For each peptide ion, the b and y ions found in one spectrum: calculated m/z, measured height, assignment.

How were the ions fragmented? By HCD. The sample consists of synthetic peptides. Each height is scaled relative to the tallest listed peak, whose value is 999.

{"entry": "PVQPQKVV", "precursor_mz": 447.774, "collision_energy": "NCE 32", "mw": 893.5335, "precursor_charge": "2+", "ions": [[118.086,130,"y1"],[197.128,769,"b2"],[217.155,180,"y2"],[285.684,20,"y5++"],[325.187,999,"b3"],[339.700,30,"b6++"],[345.250,320,"y3"],[389.235,170,"b7++"],[422.240,70,"b4"],[473.308,70,"y4"],[550.298,270,"b5"],[570.361,679,"y5"],[678.393,170,"b6"],[698.420,80,"y6"],[777.462,30,"b7"],[797.488,70,"y7"]]}

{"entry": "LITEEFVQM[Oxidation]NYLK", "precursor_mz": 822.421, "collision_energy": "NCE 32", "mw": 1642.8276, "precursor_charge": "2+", "ions": [[147.113,260,"y1"],[227.175,999,"b2"],[260.197,260,"y2"],[328.223,290,"b3"],[406.702,20,"y6++"],[423.260,160,"y3"],[456.236,40,"y7++"],[457.266,100,"b4"],[529.771,10,"y8++"],[537.303,330,"y4"],[586.308,110,"b5"],[684.339,420,"y5"],[733.377,60,"b6"],[812.397,659,"y6"],[832.445,30,"b7"],[911.466,559,"y7"],[960.504,20,"b8"],[1058.534,539,"y8"],[1107.539,30,"b9"],[1187.577,370,"y9"],[1316.619,180,"y10"],[1417.667,390,"y11"],[1530.751,20,"y12"]]}

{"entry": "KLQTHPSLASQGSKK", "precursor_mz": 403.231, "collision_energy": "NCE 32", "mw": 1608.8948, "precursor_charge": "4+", "ions": [[147.113,294,"y1"],[181.624,39,"y3++"],[210.134,118,"y4++"],[242.186,39,"b2"],[274.164,39,"y5++"],[275.208,255,"y2"],[304.679,59,"b5++"],[317.680,59,"y6++"],[334.857,98,"y10+++"],[353.206,78,"b6++"],[362.240,157,"y3"],[396.722,823,"b7++"],[419.261,999,"y4"],[453.264,333,"b8++"],[471.293,59,"b4"],[488.782,333,"b9++"],[501.783,98,"y10++"],[532.298,98,"b10++"],[547.320,137,"y5"],[608.352,647,"b5"],[634.352,294,"y6"],[668.354,39,"b13++"],[705.389,235,"y7"],[792.436,39,"b7"],[818.473,78,"y8"],[905.505,157,"y9"],[1002.558,118,"y10"]]}

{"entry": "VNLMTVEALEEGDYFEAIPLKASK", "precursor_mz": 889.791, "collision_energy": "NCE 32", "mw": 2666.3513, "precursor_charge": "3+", "ions": [[147.113,30,"y1"],[214.119,759,"b2"],[234.145,60,"y2"],[305.182,120,"y3"],[327.203,370,"b3"],[433.277,90,"y4"],[546.361,10,"y5"],[559.291,30,"b5"],[643.414,999,"y6"],[658.359,10,"b6"],[719.882,10,"y13++"],[756.498,100,"y7"],[784.404,40,"y14++"],[827.535,120,"y8"],[848.925,30,"y15++"],[905.467,50,"y16++"],[940.986,60,"y17++"],[956.578,110,"y9"],[1005.507,60,"y18++"],[1055.041,40,"y19++"],[1103.646,130,"y10"],[1105.565,70,"y20++"],[1171.085,40,"y21++"],[1227.627,10,"y22++"],[1266.709,90,"y11"],[1381.736,10,"y12"],[1438.758,90,"y13"],[1567.800,60,"y14"],[1696.843,40,"y15"]]}

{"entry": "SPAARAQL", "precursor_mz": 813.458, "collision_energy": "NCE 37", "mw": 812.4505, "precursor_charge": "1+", "ions": [[185.092,539,"b2"],[256.129,999,"b3"],[327.166,689,"b4"],[483.267,649,"b5"],[554.305,390,"b6"]]}

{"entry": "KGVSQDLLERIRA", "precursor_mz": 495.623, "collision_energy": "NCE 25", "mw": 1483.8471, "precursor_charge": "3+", "ions": [[186.124,20,"b2"],[258.174,30,"y4++"],[285.192,20,"b3"],[435.780,380,"y7++"],[493.293,10,"y8++"],[557.322,20,"y9++"],[600.838,190,"y10++"],[615.310,120,"b6"],[650.373,130,"y11++"],[678.883,999,"y12++"],[728.394,20,"b7"]]}

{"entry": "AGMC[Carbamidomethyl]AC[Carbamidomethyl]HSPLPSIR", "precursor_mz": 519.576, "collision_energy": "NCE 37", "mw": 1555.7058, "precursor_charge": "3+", "ions": [[129.066,100,"b2"],[175.119,280,"y1"],[236.648,60,"y4++"],[260.106,30,"b3"],[288.203,30,"y2"],[375.235,110,"y3"],[438.151,30,"b8++"],[453.761,70,"y8++"],[472.288,859,"y4"],[533.777,70,"y9++"],[569.295,70,"y10++"],[585.372,70,"y5"],[649.311,180,"y11++"],[682.425,999,"y6"],[743.342,90,"y13++"],[769.457,609,"y7"],[875.296,60,"b8"],[906.516,260,"y8"],[1066.546,120,"y9"],[1137.583,70,"y10"]]}

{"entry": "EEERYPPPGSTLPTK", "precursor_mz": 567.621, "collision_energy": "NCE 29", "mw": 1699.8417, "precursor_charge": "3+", "ions": [[147.113,90,"y1"],[248.160,10,"y2"],[259.092,20,"b2"],[345.213,260,"y3"],[354.153,120,"b5++"],[400.729,50,"y8++"],[402.680,370,"b6++"],[449.256,150,"y9++"],[451.206,150,"b7++"],[458.297,20,"y4"],[497.782,170,"y10++"],[544.236,110,"b4"],[646.377,60,"y6"],[703.398,290,"y7"],[707.299,599,"b5"],[721.886,70,"y13++"],[800.451,999,"y8"],[804.352,80,"b6"],[897.504,330,"y9"]]}

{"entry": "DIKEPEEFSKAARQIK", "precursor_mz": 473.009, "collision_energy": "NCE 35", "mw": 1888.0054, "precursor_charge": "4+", "ions": [[147.113,387,"y1"],[229.118,258,"b2"],[260.197,97,"y2"],[301.191,64,"y8+++"],[343.719,161,"y6++"],[350.214,258,"y9+++"],[357.213,129,"b3"],[407.767,354,"y7++"],[451.283,999,"y8++"],[468.593,483,"y12+++"],[486.256,644,"b4"],[524.817,902,"y9++"],[544.357,97,"y4"],[554.305,354,"y14+++"],[583.309,129,"b5"],[589.338,741,"y10++"],[615.394,258,"y5"],[653.859,290,"y11++"],[686.431,644,"y6"],[702.386,999,"y12++"],[712.351,129,"b6"],[766.907,161,"y13++"],[814.526,129,"y7"],[841.394,64,"b7"],[901.558,129,"y8"],[1048.626,32,"y9"]]}